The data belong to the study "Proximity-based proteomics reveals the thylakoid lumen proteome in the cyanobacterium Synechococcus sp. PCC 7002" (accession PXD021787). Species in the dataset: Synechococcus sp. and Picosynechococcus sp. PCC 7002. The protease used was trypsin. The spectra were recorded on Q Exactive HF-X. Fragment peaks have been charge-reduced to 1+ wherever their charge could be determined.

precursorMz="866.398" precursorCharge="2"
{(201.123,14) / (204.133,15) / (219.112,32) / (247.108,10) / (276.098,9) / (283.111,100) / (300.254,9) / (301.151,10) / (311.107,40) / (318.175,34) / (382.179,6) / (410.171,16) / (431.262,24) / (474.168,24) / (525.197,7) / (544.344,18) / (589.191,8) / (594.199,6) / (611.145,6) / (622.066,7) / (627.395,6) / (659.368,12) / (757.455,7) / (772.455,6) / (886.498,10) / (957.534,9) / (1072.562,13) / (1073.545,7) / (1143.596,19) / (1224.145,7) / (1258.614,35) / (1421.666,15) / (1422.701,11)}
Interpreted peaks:
204.133,y2 +GK
318.175,y3 +N
431.262,y4 +L
544.344,y5 +L
659.368,y6 +D
772.455,y7 +L
886.498,y8 +N
957.534,y9 +A
1072.562,y10 +D
1143.596,y11 +A
1258.614,y12 +D
1421.666,y13 +Y
311.107,b2 +M(ox)Y
474.168,b3 +Y
589.191,b4 +D
301.151,y3-NH3
247.108,b2-CH4SO
410.171,b3-CH4SO
525.197,b4-CH4SO
283.111,a2
ID: M(ox)YYDADANLDLLNGK 99%
Modifications: oxidation on M1; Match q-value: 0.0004; Source protein: Ketol-acid reductoisomerase (NADP(+)) (ilvC, B1XL20); Observed mass: 1730.781 Da